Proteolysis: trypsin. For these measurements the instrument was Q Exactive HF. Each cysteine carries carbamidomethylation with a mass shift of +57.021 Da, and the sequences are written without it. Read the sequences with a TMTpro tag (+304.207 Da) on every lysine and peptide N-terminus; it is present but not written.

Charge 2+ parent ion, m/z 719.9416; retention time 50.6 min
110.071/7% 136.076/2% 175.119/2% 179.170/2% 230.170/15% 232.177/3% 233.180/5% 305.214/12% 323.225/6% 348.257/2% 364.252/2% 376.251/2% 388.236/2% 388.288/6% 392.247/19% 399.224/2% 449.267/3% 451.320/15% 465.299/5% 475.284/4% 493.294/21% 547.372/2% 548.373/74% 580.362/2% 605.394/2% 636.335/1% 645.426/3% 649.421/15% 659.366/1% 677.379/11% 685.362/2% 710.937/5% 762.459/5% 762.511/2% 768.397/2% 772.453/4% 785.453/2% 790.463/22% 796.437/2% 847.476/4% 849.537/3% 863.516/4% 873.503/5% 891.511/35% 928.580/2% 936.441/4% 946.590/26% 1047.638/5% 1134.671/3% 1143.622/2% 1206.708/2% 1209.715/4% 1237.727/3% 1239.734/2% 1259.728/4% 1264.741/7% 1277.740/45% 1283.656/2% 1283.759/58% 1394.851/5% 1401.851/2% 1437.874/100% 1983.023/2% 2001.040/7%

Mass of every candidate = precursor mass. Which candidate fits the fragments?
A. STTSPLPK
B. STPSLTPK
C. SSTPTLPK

Select B (STPSLTPK). b and y ion matches: 7 for A, 12 for B and 7 for C.

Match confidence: 99%
Matched peaks: y_1 451.320 | y_2 548.373 | y_3 649.421 | y_4 762.511 | y_5 849.537 | y_6 946.590 | y_7 1047.638 | b_1 392.247 | b_2 493.294 | b_4 677.379 | b_5 790.463 | b_6 891.511 | y_6-H2O 928.580 | b_2-H2O 475.284 | b_4-H2O 659.366 | b_5-H2O 772.453 | b_6-H2O 873.503 | a_1 364.252 | a_2 465.299 | a_6 863.516 | p-H2O^2 710.937 | int. TPSL 399.224 | cleaved tag 305.214